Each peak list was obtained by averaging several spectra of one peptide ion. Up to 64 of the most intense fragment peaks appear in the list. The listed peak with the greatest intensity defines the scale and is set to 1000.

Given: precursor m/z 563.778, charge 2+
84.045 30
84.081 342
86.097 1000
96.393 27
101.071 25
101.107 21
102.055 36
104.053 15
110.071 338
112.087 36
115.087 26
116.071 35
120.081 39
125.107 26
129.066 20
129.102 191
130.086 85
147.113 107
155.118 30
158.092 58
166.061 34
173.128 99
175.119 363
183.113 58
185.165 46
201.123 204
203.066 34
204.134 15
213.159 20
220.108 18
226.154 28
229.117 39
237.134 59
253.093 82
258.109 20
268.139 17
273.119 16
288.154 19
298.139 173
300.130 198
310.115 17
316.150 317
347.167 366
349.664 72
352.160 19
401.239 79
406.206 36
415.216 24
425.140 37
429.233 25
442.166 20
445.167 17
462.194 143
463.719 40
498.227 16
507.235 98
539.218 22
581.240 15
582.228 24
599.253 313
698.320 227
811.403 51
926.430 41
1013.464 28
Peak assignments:
L/I immonium	86.097
H immonium	110.071
R-NH3 immonium	112.087
y1-NH3	158.092
a2	173.128
y1	175.119
b2-H2O	183.113
internal IV-CO	185.165
b2	201.123
internal SD	203.066
internal IV	213.159
internal DI	229.117
internal VH	237.134
internal HD	253.093
y2-NH3	273.119
a3	288.154
b3-H2O	298.139
y5++	300.130
internal HDG	310.115
b3	316.150
y3	347.167
y6++	349.664
internal VHD	352.160
a4	401.239
y7++	406.206
internal SDIV	415.216
internal HDGD	425.140
b4	429.233
y4-NH3	445.167
y4	462.194
y8++	463.719
y9-H2O++	498.227
y9++	507.235
y5-H2O	581.240
y5-NH3	582.228
y5	599.253
y6	698.320
y7	811.403
y8	926.430
y9	1013.464
Best match: LSDIVHDGDR (prob. 99%)
Calculated monoisotopic mass: 1125.5415 Da
Share of listed intensity explained: 80%
Order not fixed by the main ion series: G8-D9

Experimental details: Sample: Escherichia coli. Fragmentation used: HCD.